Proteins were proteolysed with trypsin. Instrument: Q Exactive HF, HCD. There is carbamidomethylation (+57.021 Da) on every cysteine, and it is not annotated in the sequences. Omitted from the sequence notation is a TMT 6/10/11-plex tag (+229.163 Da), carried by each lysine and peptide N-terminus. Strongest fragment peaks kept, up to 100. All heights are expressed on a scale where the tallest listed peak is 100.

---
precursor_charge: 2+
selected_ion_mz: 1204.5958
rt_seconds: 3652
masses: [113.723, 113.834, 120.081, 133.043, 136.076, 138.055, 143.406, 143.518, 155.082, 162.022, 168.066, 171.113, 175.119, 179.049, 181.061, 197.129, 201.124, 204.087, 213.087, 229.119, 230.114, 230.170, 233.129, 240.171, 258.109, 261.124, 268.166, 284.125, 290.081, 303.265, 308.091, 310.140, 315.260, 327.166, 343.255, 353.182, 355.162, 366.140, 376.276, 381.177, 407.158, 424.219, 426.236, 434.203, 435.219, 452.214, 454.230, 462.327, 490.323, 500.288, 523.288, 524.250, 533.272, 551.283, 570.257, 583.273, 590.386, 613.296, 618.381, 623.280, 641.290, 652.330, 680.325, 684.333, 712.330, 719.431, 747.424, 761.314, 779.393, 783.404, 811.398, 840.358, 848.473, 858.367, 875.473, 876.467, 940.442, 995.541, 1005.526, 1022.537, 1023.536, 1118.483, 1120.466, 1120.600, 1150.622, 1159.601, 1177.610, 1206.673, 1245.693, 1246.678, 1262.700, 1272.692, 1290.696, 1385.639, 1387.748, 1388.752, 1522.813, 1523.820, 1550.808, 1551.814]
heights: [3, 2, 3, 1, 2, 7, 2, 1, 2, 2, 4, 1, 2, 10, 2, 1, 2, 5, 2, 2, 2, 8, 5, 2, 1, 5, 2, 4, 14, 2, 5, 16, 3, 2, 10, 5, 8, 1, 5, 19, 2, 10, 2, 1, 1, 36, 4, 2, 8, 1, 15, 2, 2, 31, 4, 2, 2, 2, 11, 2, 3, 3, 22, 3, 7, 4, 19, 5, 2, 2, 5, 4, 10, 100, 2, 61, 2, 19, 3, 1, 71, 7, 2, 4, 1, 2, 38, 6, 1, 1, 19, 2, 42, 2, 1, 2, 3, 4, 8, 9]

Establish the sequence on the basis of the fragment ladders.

Precursor record: m/z 1204.5958 | charge 2+ | neutral mass 2407.177 Da.

y series, reading in from the C-terminus, initial value water plus a proton (19.018):
y1 179.049: +160.031 = C(+57.02)
y2 308.091: +129.042 = E
y3 407.158: +99.067 = V
y(n) 761.314: +354.156 = an open gap
y(n) 858.367: +97.053 = P
y(n) 1118.483: +260.116 = a gap consistent with L/I + M(+15.99), or P + Y
y(n) 1385.639: +267.156 = an open gap
Remainder from the last y ion to MH+: 1022.55 = an open gap

Take a proton (1.007) as the start and read the b series from the N-terminus:
b1 343.255: +342.248 = L/I with the terminal +229.16
b2 490.323: +147.068 = F
b3 618.381: +128.058 = Q
b4 747.424: +129.043 = E
b5 876.467: +129.043 = E
b6 1023.536: +147.069 = F
b8 1177.610: +154.074 = a gap consistent with G + P
b9 1290.696: +113.086 = L/I
b10 1387.748: +97.052 = P
b11 1550.808: +163.060 = Y

The steps fix LFQEEF[154.074]LPYP[354.156]VEC, where a mass stands for residues that they leave open. Leu and Ile weigh the same, so both are written L.

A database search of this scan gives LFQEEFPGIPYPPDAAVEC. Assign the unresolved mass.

154.074 Da is PG, whose residues add up to 154.074.
354.156 Da is PDAA, whose residues add up to 354.154.
Whole peptide: calculated 2407.161 Da, measured 2407.177.

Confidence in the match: 0.99
What each peak is:
179.05	y1
308.09	y2
407.16	y3
761.31	y7
858.37	y8
1118.48	y10
1385.64	y13
343.26	b1
490.32	b2
618.38	b3
747.42	b4
876.47	b5
1023.54	b6
1177.61	b8
1290.70	b9
1387.75	b10
1550.81	b11
290.08	y2-H2O
840.36	y8-H2O
1005.53	b6-H2O
1159.60	b8-H2O
1272.69	b9-H2O
315.26	a1
462.33	a2
590.39	a3
719.43	a4
848.47	a5
995.54	a6
1262.70	a9
1522.81	a11
155.08	int(PG)
171.11	int(GI)
201.12	int(VE-CO)
213.09	int(PD)
229.12	int(VE)
230.11	int(QE-CO)
233.13	int(PY-CO)
258.11	int(QE)
261.12	int(PY)
268.17	int(PGI)
284.13	int(PDA)
310.14	int(PPD)
355.16	int(PDAA)
381.18	int(PPDA)
452.21	int(PPDAA)
454.23	int(PDAAV)
551.28	int(PPDAAV)
570.26	int(PYPPD)
583.27	int(PDAAVE)
641.29	int(PYPPDA)
120.08	immonium F
133.04	immonium C(cam)
136.08	immonium Y
230.17	intact tag
1388.75	b10 isotope
1523.82	a11 isotope
1551.81	b11 isotope